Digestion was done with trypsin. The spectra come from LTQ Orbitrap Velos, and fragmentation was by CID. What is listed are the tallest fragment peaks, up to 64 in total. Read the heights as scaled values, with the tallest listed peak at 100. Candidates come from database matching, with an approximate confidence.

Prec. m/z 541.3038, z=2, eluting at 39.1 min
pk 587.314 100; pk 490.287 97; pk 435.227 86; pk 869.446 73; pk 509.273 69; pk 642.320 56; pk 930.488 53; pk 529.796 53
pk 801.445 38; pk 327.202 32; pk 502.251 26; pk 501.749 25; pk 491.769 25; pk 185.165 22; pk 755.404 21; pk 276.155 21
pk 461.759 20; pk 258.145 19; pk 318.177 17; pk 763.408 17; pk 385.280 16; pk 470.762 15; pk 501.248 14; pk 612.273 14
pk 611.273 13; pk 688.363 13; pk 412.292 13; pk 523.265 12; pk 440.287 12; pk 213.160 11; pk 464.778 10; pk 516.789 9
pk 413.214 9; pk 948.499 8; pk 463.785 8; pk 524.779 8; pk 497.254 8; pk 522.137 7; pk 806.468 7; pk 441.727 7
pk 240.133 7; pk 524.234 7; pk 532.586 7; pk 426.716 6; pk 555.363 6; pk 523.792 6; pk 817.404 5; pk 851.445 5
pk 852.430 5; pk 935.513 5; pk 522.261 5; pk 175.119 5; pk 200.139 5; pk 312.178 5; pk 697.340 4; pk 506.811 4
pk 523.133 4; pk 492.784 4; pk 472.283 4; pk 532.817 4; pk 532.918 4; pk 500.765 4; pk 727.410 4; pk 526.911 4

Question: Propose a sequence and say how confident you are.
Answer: VINITQHEK
Probability correct: 0.99

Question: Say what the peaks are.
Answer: [(435.23, "y7++"), (869.45, "y7+"), (642.32, "y5+"), (327.20, "b3+"), (491.77, "y8++"), (185.17, "a2+"), (755.40, "y6+"), (276.16, "y2+"), (258.15, "y2-H2O+"), (412.29, "a4+"), (523.27, "y4-H2O+"), (440.29, "b4+"), (213.16, "b2+"), (413.21, "y3+"), (426.72, "y7-NH3++")]

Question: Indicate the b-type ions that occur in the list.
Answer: b2, b3 and b4.

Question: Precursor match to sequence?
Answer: Computed m/z 541.3037, giving +0.3 ppm error.

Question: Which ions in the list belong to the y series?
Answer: y2, y3, y5, y6, y7 and y8.